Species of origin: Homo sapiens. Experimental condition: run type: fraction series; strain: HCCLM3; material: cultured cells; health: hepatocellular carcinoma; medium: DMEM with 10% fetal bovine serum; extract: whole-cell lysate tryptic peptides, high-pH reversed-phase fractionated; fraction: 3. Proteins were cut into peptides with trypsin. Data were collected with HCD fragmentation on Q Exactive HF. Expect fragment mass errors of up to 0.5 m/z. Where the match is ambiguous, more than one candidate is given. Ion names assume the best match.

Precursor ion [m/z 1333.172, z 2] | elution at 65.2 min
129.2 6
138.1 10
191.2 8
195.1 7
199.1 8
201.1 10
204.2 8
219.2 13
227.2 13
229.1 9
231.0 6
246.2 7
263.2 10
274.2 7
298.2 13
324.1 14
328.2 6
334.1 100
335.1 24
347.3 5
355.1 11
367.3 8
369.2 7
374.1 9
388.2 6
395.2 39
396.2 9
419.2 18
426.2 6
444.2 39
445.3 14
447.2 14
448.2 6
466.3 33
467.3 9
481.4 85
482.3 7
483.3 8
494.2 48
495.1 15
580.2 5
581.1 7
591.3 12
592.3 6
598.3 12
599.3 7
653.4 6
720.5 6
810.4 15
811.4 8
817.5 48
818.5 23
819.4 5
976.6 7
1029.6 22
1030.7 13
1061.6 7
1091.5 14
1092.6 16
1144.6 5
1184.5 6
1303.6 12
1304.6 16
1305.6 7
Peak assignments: 334.1 [b(3)], 817.5 [y(7)], 444.2 [y(4)], 818.5 [y(7) 13C], 1029.6 [y(9)], 419.2 [a(4)], 445.3 [y(4) 13C], 447.2 [b(4)], 1030.7 [y(9) 13C], 219.2 [b(2)], 591.3 [y(5)], 201.1 [b(2)-H2O], 229.1 [y(2)-NH3], 191.2 [a(2)], 246.2 [y(2)], 720.5 [y(6)], 592.3 [y(5) 13C], 426.2 [y(4)-H2O], 129.2 [y(1)-H2O], 347.3 [y(3)], 1144.6 [y(10)]
Peptide: AFDLVPPEAVPEQKDPDPEFPTVK (0.90)
Formula: C123H185N27O39
Share of listed intensity explained: 40%
Bonds covered: 11 of 23
Protein match: Phosphopentomutase (PGM2, Q96G03)
Protein positions: 269-292
Taxon: Homo sapiens
Stretches of unproven order: A1-F2, V5-K14, P16-D17, V23-K24